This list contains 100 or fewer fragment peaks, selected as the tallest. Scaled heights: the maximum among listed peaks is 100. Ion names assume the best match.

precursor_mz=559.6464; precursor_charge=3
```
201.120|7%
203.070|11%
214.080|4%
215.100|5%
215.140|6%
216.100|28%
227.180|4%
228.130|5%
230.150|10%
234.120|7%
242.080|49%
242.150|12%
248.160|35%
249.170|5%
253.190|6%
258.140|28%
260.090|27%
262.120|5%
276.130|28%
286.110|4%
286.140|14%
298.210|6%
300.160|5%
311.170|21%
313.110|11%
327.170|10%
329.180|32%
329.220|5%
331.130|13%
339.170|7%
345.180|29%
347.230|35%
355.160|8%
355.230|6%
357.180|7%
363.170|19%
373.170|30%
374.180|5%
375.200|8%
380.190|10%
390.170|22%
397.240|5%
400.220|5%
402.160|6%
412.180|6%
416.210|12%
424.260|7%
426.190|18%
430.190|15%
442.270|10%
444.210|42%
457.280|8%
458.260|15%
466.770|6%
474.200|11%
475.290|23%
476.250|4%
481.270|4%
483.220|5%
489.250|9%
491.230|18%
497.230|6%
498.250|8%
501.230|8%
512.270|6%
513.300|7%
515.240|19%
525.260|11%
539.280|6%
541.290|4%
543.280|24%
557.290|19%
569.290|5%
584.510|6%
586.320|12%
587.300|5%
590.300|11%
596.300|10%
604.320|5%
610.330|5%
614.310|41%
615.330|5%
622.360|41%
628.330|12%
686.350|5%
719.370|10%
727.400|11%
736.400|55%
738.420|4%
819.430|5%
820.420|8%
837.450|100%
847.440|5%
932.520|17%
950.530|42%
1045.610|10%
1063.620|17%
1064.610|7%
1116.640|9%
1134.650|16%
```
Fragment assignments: 248.16: y(2) +TK; 347.23: y(3) +V; 475.29: y(4) +Q; 622.36: y(5) +F; 736.40: y(6) +N; 837.45: y(7) +T; 950.53: y(8) +L; 1063.62: y(9) +L; 1134.65: y(10) +A; 286.14: b(3) +AVD; 373.17: b(4) +S; 430.19: b(5) +G; 543.28: b(6) +I; 614.31: b(7) +A; 727.40: b(8) +L; 230.15: y(2)-H2O; 329.22: y(3)-H2O; 457.28: y(4)-H2O; 458.26: y(4)-NH3; 719.37: y(6)-NH3; 819.43: y(7)-H2O; 820.42: y(7)-NH3; 932.52: y(8)-H2O; 466.77: y(8)-H2O++; 1045.61: y(9)-H2O; 1116.64: y(10)-H2O; 355.16: b(4)-H2O; 412.18: b(5)-H2O; 525.26: b(6)-H2O; 596.30: b(7)-H2O; 258.14: a(3); 345.18: a(4); 586.32: a(7); 215.14: int LT; 216.10: int TN; 242.15: int GIA; 260.09: int DSG; 262.12: int NF; 311.17: int LTN-H2O; 329.18: int LTN; 363.17: int TNF; 442.27: int LLTN; 476.25: int LTNF; 489.25: int NFQV
Likeliest peptide: AVDSGIALLTNFQVTK (prob. 0.99)
Mods: none
Chemical formula: C75H125N19O24
Monoisotopic mass: 1675.9145 Da
Precursor mass error: +1.7 ppm
Bond coverage: 12 of 15
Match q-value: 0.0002
From protein: Carbamoyl-phosphate synthase [ammonia], mitochondrial (Cps1, P07756)
Location: 1456-1471
Species: Rattus norvegicus

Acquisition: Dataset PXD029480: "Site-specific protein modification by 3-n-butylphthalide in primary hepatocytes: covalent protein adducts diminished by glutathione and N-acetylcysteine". The analysed material came from Rattus norvegicus. The digest was prepared with trypsin. Run on Q Exactive HF-X.